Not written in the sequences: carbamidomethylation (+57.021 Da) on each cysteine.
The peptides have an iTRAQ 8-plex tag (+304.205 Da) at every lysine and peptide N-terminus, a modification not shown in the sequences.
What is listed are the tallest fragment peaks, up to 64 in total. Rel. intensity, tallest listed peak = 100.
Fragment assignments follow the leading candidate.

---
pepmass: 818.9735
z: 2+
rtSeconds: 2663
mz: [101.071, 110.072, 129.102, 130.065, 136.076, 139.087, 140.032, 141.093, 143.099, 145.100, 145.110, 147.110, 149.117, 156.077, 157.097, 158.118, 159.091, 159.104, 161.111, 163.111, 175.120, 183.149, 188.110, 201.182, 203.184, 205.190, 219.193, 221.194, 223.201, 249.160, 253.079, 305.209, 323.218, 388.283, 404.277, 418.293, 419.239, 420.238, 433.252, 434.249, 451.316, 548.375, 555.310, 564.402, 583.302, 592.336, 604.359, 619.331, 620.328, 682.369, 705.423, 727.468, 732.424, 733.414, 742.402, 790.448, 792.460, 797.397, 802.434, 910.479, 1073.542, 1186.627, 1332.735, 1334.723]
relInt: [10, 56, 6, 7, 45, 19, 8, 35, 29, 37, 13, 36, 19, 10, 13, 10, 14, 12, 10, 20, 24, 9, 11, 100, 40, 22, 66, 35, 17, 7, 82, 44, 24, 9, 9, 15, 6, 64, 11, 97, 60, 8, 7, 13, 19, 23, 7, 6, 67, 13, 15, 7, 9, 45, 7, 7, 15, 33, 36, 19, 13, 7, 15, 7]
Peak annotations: y1 451.316; y2 564.402; y3 727.468; b1 420.238; b2 583.302; b3 682.369; b4 797.397; b5 910.479; b6 1073.542; b7 1186.627; a2 555.310; imm(Y) 136.076
Best match: DYVDLYLK (near certain, 99%)
Molecular formula: C63[13C]14H121N15[15N]2O21; Theoretical neutral mass: 1635.9333 Da; Precursor mass error: -0.5 ppm; Cleavages seen: 7 of 7; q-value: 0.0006; Precursor neutral mass: 1635.932 Da

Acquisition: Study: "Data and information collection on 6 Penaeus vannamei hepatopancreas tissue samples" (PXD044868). Species: Penaeus vannamei. The sample: material: hepatopancreas; treatment: white spot syndrome virus infection; time: 12 h post infection. The sample was digested using trypsin. Run on Q Exactive HF.